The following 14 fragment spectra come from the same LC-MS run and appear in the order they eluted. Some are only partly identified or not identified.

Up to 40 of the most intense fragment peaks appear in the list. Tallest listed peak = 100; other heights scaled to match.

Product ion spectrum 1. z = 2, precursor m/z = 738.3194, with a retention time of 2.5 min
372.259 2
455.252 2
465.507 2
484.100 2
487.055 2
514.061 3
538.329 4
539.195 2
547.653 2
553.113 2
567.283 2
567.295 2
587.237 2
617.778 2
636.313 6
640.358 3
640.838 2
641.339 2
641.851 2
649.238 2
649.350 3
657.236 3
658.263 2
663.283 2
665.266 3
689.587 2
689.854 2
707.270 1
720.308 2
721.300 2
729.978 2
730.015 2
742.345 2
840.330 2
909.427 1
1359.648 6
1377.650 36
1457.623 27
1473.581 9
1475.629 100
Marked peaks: 372.259 y3 +PKK, 636.313 y5 +PS[+79.9663], 840.330 b7, 665.266 b11^2, 538.329 y5-98, 742.345 b7-98, 1475.629 prec
Plausible peptides:
1) ETGQTRS[+79.9663]PS[+79.9663]PKK (prob. 0.40)
2) ET[+79.9663]GQTRSPS[+79.9663]PKK (prob. 0.35)
3) ETGQT[+79.9663]RSPS[+79.9663]PKK (prob. 0.10)
Protein: Pre-mRNA-splicing factor CWC25 homolog (CWC25, Q9NXE8)

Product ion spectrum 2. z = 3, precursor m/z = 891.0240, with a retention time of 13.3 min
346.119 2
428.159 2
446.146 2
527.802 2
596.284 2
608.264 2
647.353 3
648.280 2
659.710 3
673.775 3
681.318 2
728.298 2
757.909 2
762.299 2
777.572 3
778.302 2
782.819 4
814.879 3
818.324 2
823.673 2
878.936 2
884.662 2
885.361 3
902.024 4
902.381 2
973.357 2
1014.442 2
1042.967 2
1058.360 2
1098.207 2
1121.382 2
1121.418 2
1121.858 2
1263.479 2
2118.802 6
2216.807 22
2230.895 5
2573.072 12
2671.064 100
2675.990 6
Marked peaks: 823.673 y22^3, 973.357 b18^2, 1121.418 b21-18^2, 885.361 prec-17^3, 2671.064 prec
Plausible peptides:
1) SDGAC[+57.0215]DS[+79.9663]PSSDKENSSQIAQDHQK (prob. 0.15)
2) SDGAC[+57.0215]DSPSSDKENSS[+79.9663]QIAQDHQK (prob. 0.10)
3) SDGAC[+57.0215]DSPSSDKENS[+79.9663]SQIAQDHQK (prob. 0.10)
4) S[+79.9663]DGAC[+57.0215]DSPSSDKENSSQIAQDHQK (prob. 0.10)

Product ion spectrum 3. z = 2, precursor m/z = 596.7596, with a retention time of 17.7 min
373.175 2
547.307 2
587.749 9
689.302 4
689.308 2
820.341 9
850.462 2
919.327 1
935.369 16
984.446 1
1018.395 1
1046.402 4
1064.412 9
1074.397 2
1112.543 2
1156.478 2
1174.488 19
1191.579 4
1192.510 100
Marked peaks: 689.302 y5, 820.341 y6 +M, 935.369 y7 +D, 1064.412 y8 +E, 373.175 b3 +KED, 919.327 b7, 1018.395 b8 +V, 1046.402 y8-18, 587.749 prec-18^2, 1192.510 prec
Plausible peptides:
1) KEDMTY[+79.9663]AVR (prob. 0.99)
Error: +4.3 ppm
Intensity explained: 81%
Protein: Serine/arginine-rich splicing factor 1 (SRSF1, Q07955)

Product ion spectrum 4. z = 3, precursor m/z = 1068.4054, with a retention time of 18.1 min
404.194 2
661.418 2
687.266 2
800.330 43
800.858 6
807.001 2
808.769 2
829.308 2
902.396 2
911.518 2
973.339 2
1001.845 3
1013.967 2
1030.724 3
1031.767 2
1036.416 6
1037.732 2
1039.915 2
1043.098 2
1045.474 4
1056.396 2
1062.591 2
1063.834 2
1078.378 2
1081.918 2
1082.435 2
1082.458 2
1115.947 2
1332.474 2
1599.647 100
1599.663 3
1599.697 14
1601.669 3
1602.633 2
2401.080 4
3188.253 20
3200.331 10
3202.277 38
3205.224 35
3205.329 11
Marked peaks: 404.194 y3 +PC[+57.0215]K, 973.339 y8, 1001.845 y18^2, 687.266 b7, 1115.947 b23^2, 1039.915 y20-98^2
Plausible peptides:
1) HSSNSSSGPVSSSSATQS[+79.9663]SSSDVDSDAT[+79.9663]PC[+57.0215]K (prob. 0.05)
2) HSSNSSSGPVSSSSATQSS[+79.9663]SSDVDSDAT[+79.9663]PC[+57.0215]K (prob. 0.05)
3) HSSNSSSGPVSSSS[+79.9663]ATQSSSSDVDSDAT[+79.9663]PC[+57.0215]K (prob. 0.05)
4) HSSNSSSGPVSSSSATQSSS[+79.9663]SDVDSDAT[+79.9663]PC[+57.0215]K (prob. 0.05)

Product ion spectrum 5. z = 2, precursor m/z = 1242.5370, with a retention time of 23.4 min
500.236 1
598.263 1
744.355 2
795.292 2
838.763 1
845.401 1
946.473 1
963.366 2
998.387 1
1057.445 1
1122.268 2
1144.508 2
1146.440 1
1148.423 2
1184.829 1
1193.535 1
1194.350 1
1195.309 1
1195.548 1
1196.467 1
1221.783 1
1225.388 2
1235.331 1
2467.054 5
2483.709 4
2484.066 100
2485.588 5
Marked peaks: 744.355 y6, 845.401 y7 +T, 1193.535 prec-98^2, 2484.066 prec
Plausible peptides:
1) QGGSQPSSFS[+79.9663]PGQSQVTPQDQEK (prob. 0.25)
2) QGGSQPSSFSPGQS[+79.9663]QVTPQDQEK (prob. 0.15)
3) QGGSQPSS[+79.9663]FSPGQSQVTPQDQEK (prob. 0.05)
4) QGGS[+79.9663]QPSSFSPGQSQVTPQDQEK (prob. 0.05)

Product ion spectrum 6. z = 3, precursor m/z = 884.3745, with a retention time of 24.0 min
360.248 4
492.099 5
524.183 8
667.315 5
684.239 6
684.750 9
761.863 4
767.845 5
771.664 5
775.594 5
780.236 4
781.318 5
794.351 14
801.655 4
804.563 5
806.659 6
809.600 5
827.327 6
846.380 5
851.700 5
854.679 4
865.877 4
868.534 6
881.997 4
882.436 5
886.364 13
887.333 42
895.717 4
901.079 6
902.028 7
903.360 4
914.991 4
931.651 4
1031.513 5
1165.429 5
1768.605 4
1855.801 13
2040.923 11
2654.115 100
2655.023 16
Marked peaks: 781.318 y7, 886.364 b18^2, 887.333 y16-17^2, 851.700 prec-98^3
Plausible peptides:
1) ATSPSSSVSGDFDDGHHSVST[+79.9663]PGPSR (prob. 0.25)
2) ATSPSSSVSGDFDDGHHSVSTPGPS[+79.9663]R (prob. 0.15)
3) ATSPSSSVSGDFDDGHHSVS[+79.9663]TPGPSR (prob. 0.10)

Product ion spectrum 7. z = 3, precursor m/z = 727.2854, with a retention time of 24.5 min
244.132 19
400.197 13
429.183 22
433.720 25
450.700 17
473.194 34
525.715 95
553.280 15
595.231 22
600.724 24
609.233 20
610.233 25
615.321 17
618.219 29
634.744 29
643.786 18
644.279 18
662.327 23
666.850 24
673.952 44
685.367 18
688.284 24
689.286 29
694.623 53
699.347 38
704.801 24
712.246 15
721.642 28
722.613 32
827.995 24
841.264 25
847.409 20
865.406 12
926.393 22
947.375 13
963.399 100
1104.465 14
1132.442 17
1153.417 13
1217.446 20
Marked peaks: 699.347 y6, 963.399 y8 +PS[+79.9663], 525.715 y9^2 +S, 704.801 y12^2 +PFN, 1217.446 b10, 609.233 b10^2, 865.406 y8-98, 473.194 y8-18^2, 926.393 y16-98^2, 600.724 b10-17^2, 694.623 prec-98^3, 244.132 internal-DK
Plausible peptides:
1) TEMDKS[+79.9663]PFNSPS[+79.9663]PQDSPR (prob. 0.80)

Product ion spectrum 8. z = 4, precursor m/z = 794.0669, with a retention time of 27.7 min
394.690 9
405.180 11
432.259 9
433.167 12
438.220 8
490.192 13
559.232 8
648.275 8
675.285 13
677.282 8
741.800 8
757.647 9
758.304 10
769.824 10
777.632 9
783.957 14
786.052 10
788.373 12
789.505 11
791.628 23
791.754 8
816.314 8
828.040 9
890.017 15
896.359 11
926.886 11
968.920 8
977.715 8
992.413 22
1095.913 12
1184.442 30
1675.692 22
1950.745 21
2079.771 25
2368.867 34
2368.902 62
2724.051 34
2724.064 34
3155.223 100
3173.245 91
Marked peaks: 432.259 y3 +ERK, 438.220 y7^2, 1675.692 y14, 559.232 y14^3, 1950.745 y16 +C[+57.0215]D, 2079.771 y17 +E, 1184.442 y19^2 +C[+57.0215]Q, 2724.051 y22 +GWI, 926.886 y16-98^2, 1095.913 y18-17^2, 433.167 b4-17, 490.192 b5-17, 675.285 b6-18, 788.373 b7-18, 3173.245 prec
Plausible peptides:
1) QTGYGWIC[+57.0215]QEC[+57.0215]DSS[+79.9663]SSKEDENEAERK (prob. 0.25)
2) QTGYGWIC[+57.0215]QEC[+57.0215]DS[+79.9663]SSSKEDENEAERK (prob. 0.25)
3) QTGYGWIC[+57.0215]QEC[+57.0215]DSSSS[+79.9663]KEDENEAERK (prob. 0.20)
4) QTGYGWIC[+57.0215]QEC[+57.0215]DSSS[+79.9663]SKEDENEAERK (prob. 0.20)
Protein: PHD finger protein 14 (PHF14, O94880)

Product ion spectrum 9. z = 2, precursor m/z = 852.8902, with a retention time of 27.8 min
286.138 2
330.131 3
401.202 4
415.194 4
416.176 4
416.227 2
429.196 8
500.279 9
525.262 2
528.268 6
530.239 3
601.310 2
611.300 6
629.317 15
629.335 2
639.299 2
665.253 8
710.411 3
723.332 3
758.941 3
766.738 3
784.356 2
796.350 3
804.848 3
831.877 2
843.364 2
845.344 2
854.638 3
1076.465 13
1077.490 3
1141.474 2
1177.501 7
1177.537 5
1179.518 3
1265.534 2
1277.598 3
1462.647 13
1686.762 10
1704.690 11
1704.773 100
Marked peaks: 665.253 y5, 1076.465 y9, 1177.501 y10 +T, 1462.647 y13 +GEV, 796.350 y14^2 +E, 429.196 b4, 528.268 b5 +V, 629.317 b6 +T, 611.300 b6-18, 401.202 a4, 1704.773 prec, 286.138 internal-GEV
Plausible peptides:
1) LEGEVTPNSLSTSY[+79.9663]K (prob. 0.80)

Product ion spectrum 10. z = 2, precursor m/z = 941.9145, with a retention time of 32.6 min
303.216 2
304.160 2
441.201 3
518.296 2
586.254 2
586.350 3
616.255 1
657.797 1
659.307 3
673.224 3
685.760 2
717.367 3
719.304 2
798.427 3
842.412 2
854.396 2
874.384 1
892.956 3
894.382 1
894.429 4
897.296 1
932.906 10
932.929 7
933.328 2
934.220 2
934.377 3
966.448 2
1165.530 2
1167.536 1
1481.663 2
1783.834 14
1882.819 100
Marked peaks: 303.216 y2 +KR, 586.350 y4 +PW, 798.427 y6 +PD, 1165.530 y9 +SLS[+79.9663], 441.201 b4-18, 932.906 prec-18^2, 1882.819 prec
Plausible peptides:
1) EELSSGDSLS[+79.9663]PDPWKR (prob. 0.70)
2) EELSSGDS[+79.9663]LSPDPWKR (prob. 0.15)
Protein: Afadin (AFDN, P55196)

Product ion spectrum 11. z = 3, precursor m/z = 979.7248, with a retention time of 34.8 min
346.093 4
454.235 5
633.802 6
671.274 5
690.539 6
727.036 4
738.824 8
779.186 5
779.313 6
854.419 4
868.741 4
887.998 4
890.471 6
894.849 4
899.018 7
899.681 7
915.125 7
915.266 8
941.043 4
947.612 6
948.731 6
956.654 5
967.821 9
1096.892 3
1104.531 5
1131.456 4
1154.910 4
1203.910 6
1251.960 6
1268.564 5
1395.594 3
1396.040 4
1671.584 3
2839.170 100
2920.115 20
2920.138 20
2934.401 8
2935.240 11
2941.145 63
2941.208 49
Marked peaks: 633.802 y10^2, 1131.456 b9, 1671.584 b13, 1396.040 b22^2, 894.849 y14-18^2
Plausible peptides:
1) KNTFT[+79.9663]AWSDEES[+79.9663]DYEIDDRDVNK (prob. 0.15)
2) KNTFTAWS[+79.9663]DEES[+79.9663]DYEIDDRDVNK (prob. 0.15)
3) KNT[+79.9663]FTAWSDEES[+79.9663]DYEIDDRDVNK (prob. 0.10)
4) KNTFTAWSDEES[+79.9663]DY[+79.9663]EIDDRDVNK (prob. 0.05)

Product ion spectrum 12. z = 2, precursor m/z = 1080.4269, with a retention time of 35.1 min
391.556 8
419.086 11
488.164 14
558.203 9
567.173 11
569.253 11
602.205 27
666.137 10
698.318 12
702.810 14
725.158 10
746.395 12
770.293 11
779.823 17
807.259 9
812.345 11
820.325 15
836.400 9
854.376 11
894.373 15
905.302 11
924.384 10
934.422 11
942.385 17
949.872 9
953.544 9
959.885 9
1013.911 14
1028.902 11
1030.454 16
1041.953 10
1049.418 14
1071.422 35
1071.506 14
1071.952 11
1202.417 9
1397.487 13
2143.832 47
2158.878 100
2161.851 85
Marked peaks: 779.823 y12^2, 488.164 b4, 602.205 b5 +N, 812.345 b7 +PL, 949.872 y15-17^2, 1013.911 y16-18^2, 1397.487 b11-17, 1071.422 prec-18^2
Plausible peptides:
1) DEENNPLET[+79.9663]EYGLS[+79.9663]VYK (prob. 0.25)
2) DEENNPLETEY[+79.9663]GLS[+79.9663]VYK (prob. 0.10)
3) DEENNPLET[+79.9663]EY[+79.9663]GLSVYK (prob. 0.10)

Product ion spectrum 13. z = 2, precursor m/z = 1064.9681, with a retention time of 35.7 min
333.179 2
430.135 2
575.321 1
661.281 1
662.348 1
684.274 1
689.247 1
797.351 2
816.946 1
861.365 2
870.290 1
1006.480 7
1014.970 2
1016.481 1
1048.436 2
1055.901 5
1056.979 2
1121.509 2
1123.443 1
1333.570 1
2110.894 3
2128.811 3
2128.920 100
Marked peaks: 1006.480 y7, 1121.509 y8 +D, 1123.443 b10, 1333.570 b12 +PL, 861.365 b8-18, 2128.920 prec
Plausible peptides:
1) GYTLADEEEDPLIY[+79.9663]QHR (prob. 0.60)

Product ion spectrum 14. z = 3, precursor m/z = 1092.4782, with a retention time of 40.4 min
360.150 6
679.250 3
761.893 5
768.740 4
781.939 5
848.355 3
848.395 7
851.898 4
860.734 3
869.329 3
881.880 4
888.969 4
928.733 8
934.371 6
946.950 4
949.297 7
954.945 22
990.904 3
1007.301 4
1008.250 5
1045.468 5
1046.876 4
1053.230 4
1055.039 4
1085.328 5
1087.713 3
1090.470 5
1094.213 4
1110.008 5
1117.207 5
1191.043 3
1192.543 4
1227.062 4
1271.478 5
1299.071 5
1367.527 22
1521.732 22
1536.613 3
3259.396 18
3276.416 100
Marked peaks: 679.250 y5, 1367.527 y11, 934.371 y16^2, 990.904 y17^2 +I, 1521.732 b13, 954.945 b17^2, 1191.043 b21^2, 1299.071 b23^2 +SE, 1536.613 b26^2 +Y[+79.9663]MT, 869.329 y15-17^2
Plausible peptides:
1) DIDHETVVEEQIIGENSPPDYSEY[+79.9663]MTGK (prob. 0.75)
2) DIDHETVVEEQIIGENSPPDYSEYMT[+79.9663]GK (prob. 0.15)
Protein: Transcriptional repressor protein YY1 (YY1, P25490)

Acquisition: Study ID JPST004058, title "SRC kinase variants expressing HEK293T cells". The material is from Homo sapiens. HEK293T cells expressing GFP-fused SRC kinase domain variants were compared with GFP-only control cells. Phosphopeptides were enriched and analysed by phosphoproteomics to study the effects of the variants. Conditions of this sample: strain: HEK293T; material: cell lysate; extract: TiO2 phosphopeptide enrichment. Protease for the digest: trypsin.